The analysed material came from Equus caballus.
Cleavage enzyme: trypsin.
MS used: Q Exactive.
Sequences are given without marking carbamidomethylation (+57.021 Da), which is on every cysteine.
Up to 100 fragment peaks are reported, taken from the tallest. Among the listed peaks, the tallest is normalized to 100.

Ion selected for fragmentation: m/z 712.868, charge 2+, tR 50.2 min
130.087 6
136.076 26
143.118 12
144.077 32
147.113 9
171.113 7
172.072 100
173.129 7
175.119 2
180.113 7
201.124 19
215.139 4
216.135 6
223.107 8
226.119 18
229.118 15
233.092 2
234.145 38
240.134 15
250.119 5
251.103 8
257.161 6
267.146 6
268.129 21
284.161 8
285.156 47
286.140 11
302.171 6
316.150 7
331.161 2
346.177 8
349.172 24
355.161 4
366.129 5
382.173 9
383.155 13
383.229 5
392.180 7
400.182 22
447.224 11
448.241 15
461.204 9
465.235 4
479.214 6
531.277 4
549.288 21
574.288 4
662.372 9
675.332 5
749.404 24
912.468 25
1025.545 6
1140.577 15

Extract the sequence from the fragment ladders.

The precursor, m/z 712.868 with charge state 2+, has neutral mass 1423.721 Da.

The y ladder begins at 19.018 (water plus a proton) and is read from the C-terminus:
y1 147.113: +128.095 = K
y2 234.145: +87.032 = S
y3 349.172: +115.027 = D
y4 448.241: +99.069 = V
y5 549.288: +101.047 = T
y6 662.372: +113.084 = L/I
y7 749.404: +87.032 = S
y8 912.468: +163.064 = Y
y9 1025.545: +113.077 = L/I
y10 1140.577: +115.032 = D
From the end of the y ladder to the whole peptide (MH+): 284.15 = a gap consistent with Q + R

In the b series, reading runs from the N-terminus and begins at a proton (1.007):
b2 172.072: +171.065 = a gap consistent with G + N
b3 285.156: +113.084 = L/I
b4 400.182: +115.026 = D

That gives [gap 171.065]LDLYSLTVDSK; these steps do not settle the rest. Read L as L or I.

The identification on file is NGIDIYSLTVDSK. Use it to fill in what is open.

171.065: NG, 171.064 by calculation
Total: 1423.719 Da calculated, 1423.721 Da from the precursor.

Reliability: 0.99
Fragment assignments: y1 = 147.113; y2 = 234.145; y3 = 349.172; y4 = 448.241; y5 = 549.288; y6 = 662.372; y7 = 749.404; y8 = 912.468; y9 = 1025.545; y10 = 1140.577; b2 = 172.072; b3 = 285.156; b4 = 400.182; y1-NH3 = 130.087; y2-H2O = 216.135; y3-H2O = 331.161; y5-H2O = 531.277; b3-H2O = 267.146; b3-NH3 = 268.129; b4-H2O = 382.173; b4-NH3 = 383.155; a2 = 144.077; a3 = 257.161; int GI-CO = 143.118; int GI = 171.113; int SL-CO = 173.129; int SL = 201.124; int LT = 215.139; int YS-CO = 223.107; int ID = 229.118; int YS-H2O = 233.092; int YS = 251.103; int SLT-H2O = 284.161; int GID = 286.140; int SLT = 302.171; int TVD = 316.150; int DIY = 392.180; int YSLT = 465.235; int DIYS = 479.214; imm. Y = 136.076